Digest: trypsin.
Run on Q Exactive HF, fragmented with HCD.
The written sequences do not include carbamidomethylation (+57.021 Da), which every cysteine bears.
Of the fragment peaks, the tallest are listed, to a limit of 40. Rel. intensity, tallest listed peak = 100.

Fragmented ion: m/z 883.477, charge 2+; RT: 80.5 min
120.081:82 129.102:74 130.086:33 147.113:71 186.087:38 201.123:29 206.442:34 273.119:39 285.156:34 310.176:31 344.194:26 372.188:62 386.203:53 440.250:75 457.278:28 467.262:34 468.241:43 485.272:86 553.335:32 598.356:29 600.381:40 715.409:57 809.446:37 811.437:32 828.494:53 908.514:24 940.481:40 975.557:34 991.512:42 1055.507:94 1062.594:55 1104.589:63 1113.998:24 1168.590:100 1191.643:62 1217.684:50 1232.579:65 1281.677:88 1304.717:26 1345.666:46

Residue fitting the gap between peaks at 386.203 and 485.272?
A difference of 99.069 is observed; it matches valine (V), residue mass 99.068.

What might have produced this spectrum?
LSANVLLDEGAM(ox)LLYK
Chance of being right: 99%

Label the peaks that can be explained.
y1-H2O at 129.102 | y1-NH3 at 130.086 | y1 at 147.113 | internal-AN at 186.087 | b2 at 201.123 | internal-SAN at 273.119 | internal-ANV at 285.156 | y2 at 310.176 | internal-SANV at 372.188 | b4 at 386.203 | a5 at 457.278 | b5-H2O at 467.262 | b5-NH3 at 468.241 | b5 at 485.272 | b6 at 598.356 | b8-NH3 at 809.446 | y7 at 811.437 | y8 at 940.481 | y9-CH4SO at 991.512 | y9 at 1055.507 | y10-CH4SO at 1104.589 | y10 at 1168.590 | y11-CH4SO at 1217.684 | y11 at 1281.677

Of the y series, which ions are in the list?
y1, y2, y7, y8, y9, y10 and y11.

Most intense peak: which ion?
Peak at m/z 1168.590, assigned y10: the last 10 residues (LDEGAMLLYK), charge 1+.

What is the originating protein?
NACHT, LRR and PYD domains-containing protein 7 (NLRP7, Q8WX94), residues 796 to 811.

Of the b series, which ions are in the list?
b2, b4, b5 and b6.